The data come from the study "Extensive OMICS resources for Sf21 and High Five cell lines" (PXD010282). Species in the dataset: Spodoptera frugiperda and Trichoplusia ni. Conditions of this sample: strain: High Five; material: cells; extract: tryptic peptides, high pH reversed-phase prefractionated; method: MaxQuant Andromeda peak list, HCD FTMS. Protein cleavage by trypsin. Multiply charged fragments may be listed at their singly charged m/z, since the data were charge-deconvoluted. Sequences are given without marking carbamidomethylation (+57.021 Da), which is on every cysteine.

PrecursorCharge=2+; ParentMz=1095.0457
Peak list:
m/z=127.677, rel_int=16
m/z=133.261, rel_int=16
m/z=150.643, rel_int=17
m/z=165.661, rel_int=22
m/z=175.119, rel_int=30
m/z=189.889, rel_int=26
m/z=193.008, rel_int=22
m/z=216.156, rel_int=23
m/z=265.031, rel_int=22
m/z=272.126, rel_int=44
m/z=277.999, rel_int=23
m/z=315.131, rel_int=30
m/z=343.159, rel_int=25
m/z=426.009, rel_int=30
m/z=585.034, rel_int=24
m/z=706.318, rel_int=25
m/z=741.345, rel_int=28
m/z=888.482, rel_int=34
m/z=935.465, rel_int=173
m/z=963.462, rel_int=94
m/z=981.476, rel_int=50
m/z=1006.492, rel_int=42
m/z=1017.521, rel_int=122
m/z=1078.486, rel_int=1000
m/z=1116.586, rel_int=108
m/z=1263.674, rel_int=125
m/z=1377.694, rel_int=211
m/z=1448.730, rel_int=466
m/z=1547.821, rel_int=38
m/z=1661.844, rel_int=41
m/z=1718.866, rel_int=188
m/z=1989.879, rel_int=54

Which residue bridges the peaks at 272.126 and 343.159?
The spacing comes out at 71.033. That corresponds to alanine (A), residue mass 71.037.

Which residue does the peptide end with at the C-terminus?
Arginine, written R.

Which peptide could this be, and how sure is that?
GVDAQGNVANFVETEQIIER - 0.99

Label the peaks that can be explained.
- 1448.730: y12
- 1377.694: y11
- 1718.866: y15
- 1263.674: y10
- 1017.521: y8
- 1116.586: y9
- 272.126: b3
- 1661.844: y14
- 1547.821: y13
- 888.482: y7
- 175.119: y1
- 315.131: DAQ internal
- 741.345: b8
- 343.159: b4

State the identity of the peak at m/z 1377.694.
Peak m/z 1377.694 -> y11: the last 11 residues (NFVETEQIIER), charge 1+.

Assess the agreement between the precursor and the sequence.
The expected m/z is 1095.0453, making the error +0.4 ppm.

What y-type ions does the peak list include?
y1, y7, y8, y9, y10, y11, y12, y13, y14 and y15.